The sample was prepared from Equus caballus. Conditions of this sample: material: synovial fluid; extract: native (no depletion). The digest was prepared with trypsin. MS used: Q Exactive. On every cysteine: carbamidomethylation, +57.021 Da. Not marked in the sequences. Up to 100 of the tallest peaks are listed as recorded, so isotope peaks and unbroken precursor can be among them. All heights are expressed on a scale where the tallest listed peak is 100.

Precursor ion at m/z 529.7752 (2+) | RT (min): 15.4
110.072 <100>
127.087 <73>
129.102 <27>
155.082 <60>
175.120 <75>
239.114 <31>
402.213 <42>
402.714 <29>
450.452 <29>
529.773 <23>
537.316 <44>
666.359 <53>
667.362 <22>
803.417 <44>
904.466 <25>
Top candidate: GPTHEFSKR
Certainty: 99%
Molecular formula: C46H71N15O14 | Theoretical neutral mass: 1057.5305 Da | Share of listed intensity explained: 92% | Species: Equus caballus | Neutral mass: 1057.536 Da | Residues whose order the peaks leave open: G1-P2, F6-K8
Peak labels:
- y1, 175.120
- y4, 537.316
- y5, 666.359
- y6, 803.417
- y6^2, 402.213
- y7, 904.466
- b2, 155.082
- a2, 127.087
- p^2, 529.773
- internal TH, 239.114
- imm H, 110.072
- y6^2 iso1, 402.714
- y5 iso1, 667.362